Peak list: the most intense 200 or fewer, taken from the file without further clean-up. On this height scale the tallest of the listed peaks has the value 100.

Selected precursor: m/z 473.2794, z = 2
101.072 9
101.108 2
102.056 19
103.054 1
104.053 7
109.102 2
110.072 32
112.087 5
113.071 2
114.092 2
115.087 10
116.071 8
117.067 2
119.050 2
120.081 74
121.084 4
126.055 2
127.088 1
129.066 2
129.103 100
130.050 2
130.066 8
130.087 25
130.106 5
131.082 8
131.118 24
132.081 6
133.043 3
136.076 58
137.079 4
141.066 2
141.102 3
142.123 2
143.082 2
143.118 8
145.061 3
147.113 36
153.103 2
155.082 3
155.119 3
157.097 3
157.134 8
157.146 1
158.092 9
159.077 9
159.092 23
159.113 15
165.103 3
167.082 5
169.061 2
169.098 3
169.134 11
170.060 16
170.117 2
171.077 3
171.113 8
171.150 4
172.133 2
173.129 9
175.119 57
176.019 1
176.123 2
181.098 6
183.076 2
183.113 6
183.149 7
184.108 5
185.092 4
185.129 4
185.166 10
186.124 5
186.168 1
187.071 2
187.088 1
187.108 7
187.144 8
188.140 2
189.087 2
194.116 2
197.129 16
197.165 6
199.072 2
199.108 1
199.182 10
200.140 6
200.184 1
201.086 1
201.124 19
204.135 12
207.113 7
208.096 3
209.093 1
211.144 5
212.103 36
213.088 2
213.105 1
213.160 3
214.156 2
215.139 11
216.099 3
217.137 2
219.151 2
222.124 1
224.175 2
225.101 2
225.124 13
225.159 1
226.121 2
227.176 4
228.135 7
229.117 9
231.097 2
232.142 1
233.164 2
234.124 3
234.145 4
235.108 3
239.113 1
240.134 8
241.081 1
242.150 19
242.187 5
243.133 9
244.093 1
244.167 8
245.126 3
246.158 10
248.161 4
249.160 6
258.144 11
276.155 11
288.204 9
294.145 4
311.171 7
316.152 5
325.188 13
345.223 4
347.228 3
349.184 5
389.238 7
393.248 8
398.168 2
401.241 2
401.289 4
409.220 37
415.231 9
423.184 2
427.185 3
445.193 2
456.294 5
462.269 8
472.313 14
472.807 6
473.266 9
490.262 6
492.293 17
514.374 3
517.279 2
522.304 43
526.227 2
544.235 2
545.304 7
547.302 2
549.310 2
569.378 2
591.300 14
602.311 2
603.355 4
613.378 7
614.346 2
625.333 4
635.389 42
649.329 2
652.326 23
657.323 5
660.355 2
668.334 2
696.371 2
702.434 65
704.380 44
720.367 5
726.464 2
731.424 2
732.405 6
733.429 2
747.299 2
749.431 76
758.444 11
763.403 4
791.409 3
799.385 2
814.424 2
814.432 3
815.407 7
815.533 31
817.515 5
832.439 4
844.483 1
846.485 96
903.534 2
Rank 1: VPNLLYAR
P(correct): 0.99
Precursor mass error: -0.1 ppm; Share of listed intensity explained: 28%; Organism: Trypanosoma brucei; Neutral mass: 944.544 Da
Annotation:
- 112.087: Imm-R-NH3
- 136.076: Imm-Y
- 137.079: Imm-Y isotope
- 158.092: y1-NH3
- 169.134: a2
- 175.119: y1
- 176.123: y1 isotope
- 197.129: b2
- 246.158: y2
- 294.145: b3-NH3
- 311.171: b3
- 325.188: internal PNL
- 409.220: y3
- 415.231: y7-NH3 2+
- 522.304: y4
- 635.389: y5
- 732.405: y6-NH3
- 749.431: y6
- 846.485: y7

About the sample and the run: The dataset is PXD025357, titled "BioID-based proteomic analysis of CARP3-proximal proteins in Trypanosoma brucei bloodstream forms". Sampled organism(s): Trypanosoma brucei. Recorded for this sample: material: cells; time: bloodstream form. The protease here was trypsin. What were the spectra measured on? Q Exactive. Peaks come from MaxQuant's processed lists, in which most multiply charged fragments are given as 1+.